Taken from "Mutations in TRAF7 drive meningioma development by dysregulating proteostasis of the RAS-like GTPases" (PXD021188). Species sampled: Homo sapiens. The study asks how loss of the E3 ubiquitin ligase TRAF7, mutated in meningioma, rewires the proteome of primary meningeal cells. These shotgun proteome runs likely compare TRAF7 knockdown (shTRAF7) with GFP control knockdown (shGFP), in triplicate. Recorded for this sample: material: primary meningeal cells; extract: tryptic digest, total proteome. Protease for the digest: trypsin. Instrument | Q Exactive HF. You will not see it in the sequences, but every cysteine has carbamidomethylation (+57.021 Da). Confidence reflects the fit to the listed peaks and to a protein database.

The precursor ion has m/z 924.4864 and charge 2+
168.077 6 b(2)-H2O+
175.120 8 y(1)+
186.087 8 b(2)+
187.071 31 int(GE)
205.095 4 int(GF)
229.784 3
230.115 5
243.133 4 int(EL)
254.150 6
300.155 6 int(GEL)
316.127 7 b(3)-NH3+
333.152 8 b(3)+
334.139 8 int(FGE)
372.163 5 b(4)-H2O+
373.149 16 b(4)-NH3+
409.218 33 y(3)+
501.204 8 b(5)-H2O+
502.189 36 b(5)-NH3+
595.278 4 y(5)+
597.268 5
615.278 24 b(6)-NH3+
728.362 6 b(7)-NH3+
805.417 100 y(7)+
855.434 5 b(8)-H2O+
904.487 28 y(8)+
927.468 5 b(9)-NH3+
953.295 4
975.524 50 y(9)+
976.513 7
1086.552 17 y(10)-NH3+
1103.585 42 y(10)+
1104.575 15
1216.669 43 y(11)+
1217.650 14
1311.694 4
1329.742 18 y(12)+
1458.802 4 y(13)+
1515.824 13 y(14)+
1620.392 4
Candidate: QGFGELLQAVPLADSFR [very high]
Modifications: none | Elemental formula: C84H130N22O25 | Calculated monoisotopic mass: 1846.9577 Da | Intensity explained: 89% | Backbone bonds with an ion: 12 of 16 | Organism: Homo sapiens | Measured neutral mass: 1846.958 Da | Order not shown by the fragments: Q1-G2, P11-L12, A13-D14, S15-F16